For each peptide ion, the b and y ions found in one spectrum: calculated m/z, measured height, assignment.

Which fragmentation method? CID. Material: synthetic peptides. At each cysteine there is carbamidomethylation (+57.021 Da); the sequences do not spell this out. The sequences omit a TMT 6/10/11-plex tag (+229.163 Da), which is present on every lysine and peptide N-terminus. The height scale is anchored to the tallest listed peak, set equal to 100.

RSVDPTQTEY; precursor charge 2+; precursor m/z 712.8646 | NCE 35
386.271	1	b1
507.283	7	b7++
540.230	5	y4
557.806	16	b8++
572.372	3	b3
622.328	27	b9++
687.399	100	b4
738.330	33	y6
853.357	1	y7
885.499	1	b6
1013.558	5	b7
1114.605	1	b8

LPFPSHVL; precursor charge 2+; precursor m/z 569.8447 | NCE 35
231.170	1	y2
343.254	7	b1
368.229	2	y3
454.763	4	b6++
455.261	95	y4
504.297	100	b7++
552.314	8	y5
587.375	16	b3
684.428	1	b4
771.460	19	b5
796.435	6	y7
908.519	6	b6

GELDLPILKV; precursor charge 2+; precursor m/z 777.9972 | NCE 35
287.192	2	b1
399.786	2	y5++
416.234	13	b2
475.344	13	y2
529.318	6	b3
588.428	14	y3
644.345	100	b4
701.512	3	y4
719.458	34	b9++
757.429	31	b5
798.565	43	y5
854.482	4	b6
911.649	63	y6
967.566	10	b7
1026.676	9	y7
1080.650	8	b8
1139.760	9	y8
1268.803	1	y9

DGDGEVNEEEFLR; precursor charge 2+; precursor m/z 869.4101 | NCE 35
288.203	1	y2
345.197	17	b1
402.219	5	b2
435.271	13	y3
517.246	84	b3
518.259	12	y8++
564.314	19	y4
574.267	4	b4
693.357	23	y5
703.310	28	b5
802.378	16	b6
822.399	5	y6
916.421	11	b7
936.442	8	y7
1035.510	20	y8
1045.464	21	b8
1164.553	3	y9
1174.506	18	b9
1221.575	100	y10
1303.549	21	b10
1336.602	3	y11
1393.623	24	y12
1450.617	7	b11
1563.701	7	b12

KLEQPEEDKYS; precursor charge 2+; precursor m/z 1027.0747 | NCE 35
587.428	32	b1
626.371	80	y3
656.879	3	b7++
700.512	17	b2
714.393	8	b8++
741.398	19	y4
829.555	55	b3
870.441	19	y5
893.022	55	b9++
957.613	60	b4
974.553	100	b10++
999.483	11	y6
1054.666	1	b5
1096.536	47	y7
1183.709	10	b6
1224.595	8	y8
1312.751	18	b7
1353.637	10	y9
1427.778	74	b8
1466.721	17	y10

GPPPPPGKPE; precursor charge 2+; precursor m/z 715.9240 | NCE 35
245.113	3	y2
287.192	22	b1
378.726	10	y5++
384.244	13	b2
427.253	32	y6++
475.779	50	y7++
481.297	5	b3
524.305	25	y8++
572.832	33	y9++
578.350	3	b4
593.871	100	b8++
602.371	4	y3
642.397	94	b9++
659.393	6	y4
675.403	9	b5
756.445	20	y5
829.477	4	b7
853.498	32	y6
950.551	45	y7
1047.604	26	y8
1144.656	16	y9
1186.735	2	b8